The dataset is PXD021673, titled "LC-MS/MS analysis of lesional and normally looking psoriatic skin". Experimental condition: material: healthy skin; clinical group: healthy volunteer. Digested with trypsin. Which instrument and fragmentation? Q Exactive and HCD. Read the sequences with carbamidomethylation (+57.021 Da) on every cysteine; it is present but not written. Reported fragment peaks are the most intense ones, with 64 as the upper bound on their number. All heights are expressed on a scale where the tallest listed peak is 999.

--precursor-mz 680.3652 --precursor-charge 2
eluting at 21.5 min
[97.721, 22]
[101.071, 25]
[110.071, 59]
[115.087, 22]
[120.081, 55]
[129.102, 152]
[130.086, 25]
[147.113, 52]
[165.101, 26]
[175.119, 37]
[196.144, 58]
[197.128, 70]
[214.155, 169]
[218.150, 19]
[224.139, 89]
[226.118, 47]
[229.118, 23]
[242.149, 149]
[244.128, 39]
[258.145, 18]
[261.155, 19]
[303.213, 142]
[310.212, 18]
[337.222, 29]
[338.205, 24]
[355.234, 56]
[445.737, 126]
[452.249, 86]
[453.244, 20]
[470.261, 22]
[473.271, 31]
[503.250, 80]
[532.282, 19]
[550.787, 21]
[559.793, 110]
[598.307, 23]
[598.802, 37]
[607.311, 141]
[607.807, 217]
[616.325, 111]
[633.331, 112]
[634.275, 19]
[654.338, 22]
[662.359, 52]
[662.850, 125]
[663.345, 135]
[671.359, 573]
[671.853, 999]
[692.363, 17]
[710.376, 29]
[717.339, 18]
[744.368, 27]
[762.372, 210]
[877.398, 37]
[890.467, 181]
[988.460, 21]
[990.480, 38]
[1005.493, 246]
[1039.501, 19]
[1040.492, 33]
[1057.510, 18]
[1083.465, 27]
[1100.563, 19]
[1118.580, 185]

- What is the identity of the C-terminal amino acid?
  Lysine (K).

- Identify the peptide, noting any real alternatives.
  QLIDKETNDRK (prob. 0.99)

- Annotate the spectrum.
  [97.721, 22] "unassigned"
[101.071, 25] "a1"
[110.071, 59] "unassigned"
[115.087, 22] "unassigned"
[120.081, 55] "unassigned"
[129.102, 152] "y1-H2O"
[130.086, 25] "y1-NH3"
[147.113, 52] "y1"
[165.101, 26] "unassigned"
[175.119, 37] "unassigned"
[196.144, 58] "unassigned"
[197.128, 70] "unassigned"
[214.155, 169] "a2"
[218.150, 19] "unassigned"
[224.139, 89] "b2-H2O"
[226.118, 47] "unassigned"
[229.118, 23] "internal ID"
[242.149, 149] "b2"
[244.128, 39] "internal DK"
[258.145, 18] "internal KE"
[261.155, 19] "unassigned"
[303.213, 142] "y2"
[310.212, 18] "unassigned"
[337.222, 29] "b3-H2O"
[338.205, 24] "b3-NH3"
[355.234, 56] "b3"
[445.737, 126] "y7++"
[452.249, 86] "b4-H2O"
[453.244, 20] "unassigned"
[470.261, 22] "b4"
[473.271, 31] "unassigned"
[503.250, 80] "y8++"
[532.282, 19] "y4"
[550.787, 21] "y9-H2O++"
[559.793, 110] "y9++"
[598.307, 23] "b10-H2O++"
[598.802, 37] "b10-NH3++"
[607.311, 141] "b10++"
[607.807, 217] "unassigned"
[616.325, 111] "unassigned"
[633.331, 112] "y5"
[634.275, 19] "unassigned"
[654.338, 22] "unassigned"
[662.359, 52] "unassigned"
[662.850, 125] "unassigned"
[663.345, 135] "unassigned"
[671.359, 573] "parent-H2O++"
[671.853, 999] "parent-NH3++"
[692.363, 17] "unassigned"
[710.376, 29] "b6-NH3"
[717.339, 18] "unassigned"
[744.368, 27] "y6-H2O"
[762.372, 210] "y6"
[877.398, 37] "unassigned"
[890.467, 181] "y7"
[988.460, 21] "y8-NH3"
[990.480, 38] "unassigned"
[1005.493, 246] "y8"
[1039.501, 19] "b9-H2O"
[1040.492, 33] "b9-NH3"
[1057.510, 18] "b9"
[1083.465, 27] "unassigned"
[1100.563, 19] "y9-H2O"
[1118.580, 185] "y9"

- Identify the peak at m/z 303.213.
  The identity of the m/z 303.213 peak is y2: the last 2 residues (RK), charge 1+.

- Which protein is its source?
  Desmoplakin (DSP, P15924), residues 1488 to 1498.

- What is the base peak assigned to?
  The ion parent-NH3++ gives the peak at m/z 671.853; it corresponds to the whole peptide after loss of ammonia.